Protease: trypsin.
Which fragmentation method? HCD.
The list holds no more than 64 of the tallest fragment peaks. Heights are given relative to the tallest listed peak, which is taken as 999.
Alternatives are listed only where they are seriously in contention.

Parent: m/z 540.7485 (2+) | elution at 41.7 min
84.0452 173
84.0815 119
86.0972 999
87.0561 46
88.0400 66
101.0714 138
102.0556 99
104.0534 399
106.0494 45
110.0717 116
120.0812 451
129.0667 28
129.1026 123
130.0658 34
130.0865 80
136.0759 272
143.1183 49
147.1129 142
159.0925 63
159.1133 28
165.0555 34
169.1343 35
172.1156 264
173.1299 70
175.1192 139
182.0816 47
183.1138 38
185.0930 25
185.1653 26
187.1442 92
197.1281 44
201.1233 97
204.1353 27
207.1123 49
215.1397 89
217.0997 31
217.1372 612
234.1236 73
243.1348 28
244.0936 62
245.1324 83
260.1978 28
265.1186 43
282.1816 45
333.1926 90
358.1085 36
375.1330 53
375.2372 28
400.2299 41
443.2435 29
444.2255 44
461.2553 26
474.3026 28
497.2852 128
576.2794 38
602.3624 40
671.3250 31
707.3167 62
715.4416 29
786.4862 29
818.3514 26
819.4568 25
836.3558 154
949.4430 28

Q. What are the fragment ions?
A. {"147.1129": "y1 +K", "333.1926": "y2 +W", "461.2553": "y3 +Q", "576.2794": "y4 +D", "707.3167": "y5 +M", "836.3558": "y6 +E", "949.4430": "y7 +I", "245.1324": "b2 +MI", "129.1026": "y1-H2O", "130.0865": "y1-NH3", "443.2435": "y3-H2O", "444.2255": "y3-NH3", "818.3514": "y6-H2O", "217.1372": "a2", "215.1397": "internal IE-CO", "243.1348": "internal IE", "244.0936": "internal DQ", "375.1330": "internal MDQ", "84.0452": "Imm-E-H2O", "84.0815": "Imm-K-NH3", "86.0972": "Imm-L/I", "88.0400": "Imm-D", "101.0714": "Imm-Q", "102.0556": "Imm-E", "104.0534": "Imm-M", "159.0925": "Imm-W"}

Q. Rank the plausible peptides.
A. {"MIEMDQWK": "very strong, 99%"}

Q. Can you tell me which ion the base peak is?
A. m/z 86.0972 is assigned as Imm-L/I, that is, the immonium ion of leucine or isoleucine.

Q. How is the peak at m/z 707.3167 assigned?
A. That's y5 at m/z 707.3167, in other words the last 5 residues (MDQWK), charge 1+.